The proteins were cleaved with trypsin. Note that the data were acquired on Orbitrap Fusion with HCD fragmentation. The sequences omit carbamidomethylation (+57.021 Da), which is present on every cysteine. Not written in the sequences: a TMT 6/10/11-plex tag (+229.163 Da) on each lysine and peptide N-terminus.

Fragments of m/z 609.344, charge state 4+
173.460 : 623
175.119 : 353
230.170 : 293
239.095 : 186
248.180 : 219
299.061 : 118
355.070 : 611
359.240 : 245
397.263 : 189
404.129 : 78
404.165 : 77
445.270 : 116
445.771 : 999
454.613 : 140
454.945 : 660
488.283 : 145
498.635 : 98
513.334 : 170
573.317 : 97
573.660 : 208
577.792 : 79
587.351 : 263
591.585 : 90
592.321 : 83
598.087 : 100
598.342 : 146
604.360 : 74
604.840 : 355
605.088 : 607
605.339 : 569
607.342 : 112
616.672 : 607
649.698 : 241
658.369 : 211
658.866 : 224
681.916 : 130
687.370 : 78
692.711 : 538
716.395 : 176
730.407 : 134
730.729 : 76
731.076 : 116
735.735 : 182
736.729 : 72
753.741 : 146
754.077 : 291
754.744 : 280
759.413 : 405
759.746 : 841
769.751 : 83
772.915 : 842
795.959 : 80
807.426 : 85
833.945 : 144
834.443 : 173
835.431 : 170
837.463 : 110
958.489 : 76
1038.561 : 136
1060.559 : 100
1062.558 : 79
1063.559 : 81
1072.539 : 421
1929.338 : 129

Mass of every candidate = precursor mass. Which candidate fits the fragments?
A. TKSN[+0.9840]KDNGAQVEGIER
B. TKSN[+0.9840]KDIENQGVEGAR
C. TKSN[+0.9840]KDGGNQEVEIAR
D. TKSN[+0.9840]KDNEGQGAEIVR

Answer: C, TKSN[+0.9840]KDGGNQEVEIAR. Matches (b and y ions) = 8 for A, 9 for B, 19 for C and 10 for D.

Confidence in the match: 98%
Annotated peaks: 445.771 [b4++], 772.915 [y12++], 454.945 [b6+++], 616.672 [b11+++], 605.088 [p-NH3++++], 605.339 [p-NH3++++ M+1], 692.711 [b13+++], 1072.539 [y10], 604.840 [p-H2O++++], 175.119 [y1], 230.170 [cleaved tag], 754.077 [b15+++], 587.351 [y5], 359.240 [y3], 649.698 [b12+++], 573.660 [b10+++], 716.395 [y6], 488.283 [y4], 1038.561 [b13++], 730.407 [b14+++], 681.916 [b6++], 795.959 [b9++], 958.489 [y8]